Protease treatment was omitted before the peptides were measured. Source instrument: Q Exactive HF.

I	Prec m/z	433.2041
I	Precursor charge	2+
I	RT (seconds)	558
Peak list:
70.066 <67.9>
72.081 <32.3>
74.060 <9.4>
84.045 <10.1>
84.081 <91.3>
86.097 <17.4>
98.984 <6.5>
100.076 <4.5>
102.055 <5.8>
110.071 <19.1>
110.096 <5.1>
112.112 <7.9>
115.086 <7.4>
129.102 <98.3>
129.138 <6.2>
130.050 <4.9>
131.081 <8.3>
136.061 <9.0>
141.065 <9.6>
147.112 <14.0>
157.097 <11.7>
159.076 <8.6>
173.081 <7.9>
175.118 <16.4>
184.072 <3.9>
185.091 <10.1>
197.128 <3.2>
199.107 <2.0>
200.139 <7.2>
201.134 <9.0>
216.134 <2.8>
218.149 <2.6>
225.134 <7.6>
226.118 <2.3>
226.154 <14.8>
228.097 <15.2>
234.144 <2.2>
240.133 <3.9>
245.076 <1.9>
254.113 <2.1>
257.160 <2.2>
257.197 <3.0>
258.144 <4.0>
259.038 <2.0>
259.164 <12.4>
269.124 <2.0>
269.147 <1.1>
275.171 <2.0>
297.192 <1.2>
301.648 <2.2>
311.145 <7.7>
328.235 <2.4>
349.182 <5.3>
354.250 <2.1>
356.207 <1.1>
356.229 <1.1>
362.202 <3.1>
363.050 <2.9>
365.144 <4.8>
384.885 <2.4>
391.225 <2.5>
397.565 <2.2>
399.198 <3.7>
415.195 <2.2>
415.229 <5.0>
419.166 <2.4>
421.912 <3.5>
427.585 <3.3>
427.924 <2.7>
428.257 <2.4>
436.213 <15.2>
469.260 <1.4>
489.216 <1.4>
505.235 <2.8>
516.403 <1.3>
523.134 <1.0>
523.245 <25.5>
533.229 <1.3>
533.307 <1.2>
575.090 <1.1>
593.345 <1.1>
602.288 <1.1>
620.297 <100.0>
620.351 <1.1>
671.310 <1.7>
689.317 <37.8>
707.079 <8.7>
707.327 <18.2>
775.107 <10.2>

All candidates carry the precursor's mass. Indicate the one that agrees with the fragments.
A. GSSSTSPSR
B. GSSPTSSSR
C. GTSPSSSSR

The peptide is GTSPSSSSR (C). Ion types: b and y; matched: 1 for A, 3 for B and 7 for C.

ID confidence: almost certain
Fragment assignments: {"620.297": "y(6)", "70.066": "immonium P", "689.317": "y(7)-H2O", "523.245": "y(5)", "707.327": "y(7)", "175.118": "y(1)", "436.213": "y(4)", "228.097": "b(3)-H2O", "141.065": "b(2)-H2O", "74.060": "immonium T", "159.076": "b(2)", "131.081": "a(2)", "349.182": "y(3)", "505.235": "y(5)-H2O", "301.648": "y(6)-H2O++", "602.288": "y(6)-H2O"}